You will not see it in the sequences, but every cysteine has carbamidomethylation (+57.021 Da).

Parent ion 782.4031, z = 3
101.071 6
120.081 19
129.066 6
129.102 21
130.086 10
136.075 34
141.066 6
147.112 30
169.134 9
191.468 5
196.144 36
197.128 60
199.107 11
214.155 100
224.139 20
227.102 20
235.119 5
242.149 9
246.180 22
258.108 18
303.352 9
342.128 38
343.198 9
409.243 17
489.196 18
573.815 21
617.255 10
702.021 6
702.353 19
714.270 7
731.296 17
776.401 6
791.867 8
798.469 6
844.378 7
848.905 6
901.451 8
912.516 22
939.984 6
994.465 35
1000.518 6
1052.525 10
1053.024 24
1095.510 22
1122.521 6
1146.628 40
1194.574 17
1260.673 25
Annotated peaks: a1 101.07, F immonium 120.08, y1-18 129.10, y1-17 130.09, Y immonium 136.08, y1 147.11, int PE-28 199.11, a2 214.16, b2-18 224.14, int PE 227.10, int PH 235.12, b2 242.15, y2 246.18, int PED 342.13, y5^2 343.20, y3 409.24, int PEDF 489.20, y9^2 573.82, int PEDFQ 617.26, y17^3 702.02, int PEDFQN 731.30, prec-18^3 776.40, y6 798.47, y7 912.52, y17^2 1052.53, y17^2 M+1 1053.02, y9 1146.63, y10 1260.67
Likeliest peptide: QLPEDFQNINPHNLYLYVK
Match confidence: near certain, 99%
Monoisotopic mass: 2344.1852 Da; Error: +1.0 ppm; Protein match: Large ribosomal subunit protein uL4 (rplD, B9L6N2); Residues: 8-26; Stretches of unproven order: Q1-L2, P3-I9, P11-H12, Y15-L16

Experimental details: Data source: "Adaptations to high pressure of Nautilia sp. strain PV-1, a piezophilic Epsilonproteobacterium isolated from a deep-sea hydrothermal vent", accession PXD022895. Derived from Nautilia sp. PV-1. Conditions of this sample: strain: PV-1; material: cells; genome: NZ_CP026530. Proteins were proteolysed with trypsin. The instrument used was Q Exactive HF.